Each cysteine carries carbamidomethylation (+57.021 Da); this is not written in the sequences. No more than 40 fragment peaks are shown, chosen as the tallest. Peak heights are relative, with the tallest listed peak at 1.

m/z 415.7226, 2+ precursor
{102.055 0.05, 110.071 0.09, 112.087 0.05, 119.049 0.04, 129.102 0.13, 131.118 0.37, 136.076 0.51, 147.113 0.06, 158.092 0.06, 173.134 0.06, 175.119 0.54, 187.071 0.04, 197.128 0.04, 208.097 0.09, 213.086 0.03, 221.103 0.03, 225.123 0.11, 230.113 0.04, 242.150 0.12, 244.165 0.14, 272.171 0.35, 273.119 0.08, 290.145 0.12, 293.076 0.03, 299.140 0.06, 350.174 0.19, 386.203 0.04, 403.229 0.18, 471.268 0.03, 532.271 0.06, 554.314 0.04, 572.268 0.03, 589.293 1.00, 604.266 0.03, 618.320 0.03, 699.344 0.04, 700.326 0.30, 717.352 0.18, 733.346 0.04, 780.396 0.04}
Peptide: LQGEIDR
Estimated confidence: 65%
Next best: LQGELDR (30%)
Neutral mass: 829.431 Da
Identified fragments (first sequence): y5 at 589.293, y1 at 175.119, y6-NH3 at 700.326, y6-H2O^2 at 350.174, y6 at 717.352, y3 at 403.229, y2 at 290.145, b2 at 242.150, b2-NH3 at 225.123, y2-NH3 at 273.119, y4 at 532.271, y1-NH3 at 158.092, immonium E at 102.055, immonium R-NH3 at 112.087, internal GE at 187.071, y3-NH3 at 386.203, y6-H2O at 699.344, y5-NH3 at 572.268

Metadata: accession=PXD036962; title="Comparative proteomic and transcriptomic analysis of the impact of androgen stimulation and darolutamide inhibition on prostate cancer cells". organism=Homo sapiens. Sample details: strain: VCaP; material: prostate cancer cell line. The protease here was trypsin. Spectra were acquired by HCD fragmentation; the instrument was Q Exactive Plus.